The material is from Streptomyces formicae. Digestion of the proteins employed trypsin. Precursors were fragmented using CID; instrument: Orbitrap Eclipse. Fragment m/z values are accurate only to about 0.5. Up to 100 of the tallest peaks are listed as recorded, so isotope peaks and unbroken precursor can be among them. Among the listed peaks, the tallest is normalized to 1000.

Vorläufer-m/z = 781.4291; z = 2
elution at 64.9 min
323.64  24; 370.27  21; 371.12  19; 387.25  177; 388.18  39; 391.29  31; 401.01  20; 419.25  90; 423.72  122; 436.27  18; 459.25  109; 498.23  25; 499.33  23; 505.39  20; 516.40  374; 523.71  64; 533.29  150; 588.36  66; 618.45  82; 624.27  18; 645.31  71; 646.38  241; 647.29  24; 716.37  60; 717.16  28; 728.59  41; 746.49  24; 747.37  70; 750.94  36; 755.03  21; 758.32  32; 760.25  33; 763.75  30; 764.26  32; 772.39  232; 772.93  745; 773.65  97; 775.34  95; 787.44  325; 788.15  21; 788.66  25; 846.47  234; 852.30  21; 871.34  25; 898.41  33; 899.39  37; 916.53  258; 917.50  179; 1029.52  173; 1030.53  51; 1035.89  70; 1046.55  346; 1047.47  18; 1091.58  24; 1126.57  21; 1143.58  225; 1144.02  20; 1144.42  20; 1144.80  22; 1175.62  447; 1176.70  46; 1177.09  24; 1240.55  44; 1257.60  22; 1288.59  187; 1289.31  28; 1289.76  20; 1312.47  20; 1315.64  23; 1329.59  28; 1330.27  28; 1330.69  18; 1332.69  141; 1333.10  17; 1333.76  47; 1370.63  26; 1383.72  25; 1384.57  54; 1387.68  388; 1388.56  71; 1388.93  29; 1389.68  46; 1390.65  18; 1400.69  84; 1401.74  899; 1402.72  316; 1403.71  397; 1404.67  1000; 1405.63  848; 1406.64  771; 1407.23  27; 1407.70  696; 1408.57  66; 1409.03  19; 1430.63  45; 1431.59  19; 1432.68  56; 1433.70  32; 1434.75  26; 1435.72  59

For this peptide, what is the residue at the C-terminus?
R (arginine).

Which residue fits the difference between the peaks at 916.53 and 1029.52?
The gap amounts to 112.99; the matching residue is leucine or isoleucine (L/I) at residue mass 113.08.

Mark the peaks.
y3-NH3 370.27
y3 387.25
y3+i 388.18
a1 391.29
b1 419.25
y4-H2O 498.23
a2 505.39
y4 516.40
b2 533.29
a3 618.45
y5 645.31
b3 646.38
b3+i 647.29
y6 716.37
a4 747.37
b4-NH3 758.32
parent-H2O^2 772.39
b4 775.34
y7 787.44
b5 846.47
y8-H2O 898.41
y8 916.53
b6 917.50
y9 1029.52
y9+i 1030.53
b7 1046.55
b7+i 1047.47
y10-NH3 1126.57
y10 1143.58
b8 1175.62
b8+i 1176.70
b9 1288.59
b10-NH3 1370.63
b10 1387.68
b10+i 1388.56

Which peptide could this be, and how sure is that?
[TMTpro]-NNLEAAEEIVR
P(correct): 0.99

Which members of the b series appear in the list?
b1, b2, b3, b4, b5, b6, b7, b8, b9 and b10.

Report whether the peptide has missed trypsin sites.
Zero missed sites.

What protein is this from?
Ribonuclease E/G (J4032_29995, A0ABY3WR63), residues 992 to 1002; the same sequence is also encoded elsewhere (other genes: 1).

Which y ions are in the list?
y3, y4, y5, y6, y7, y8, y9 and y10.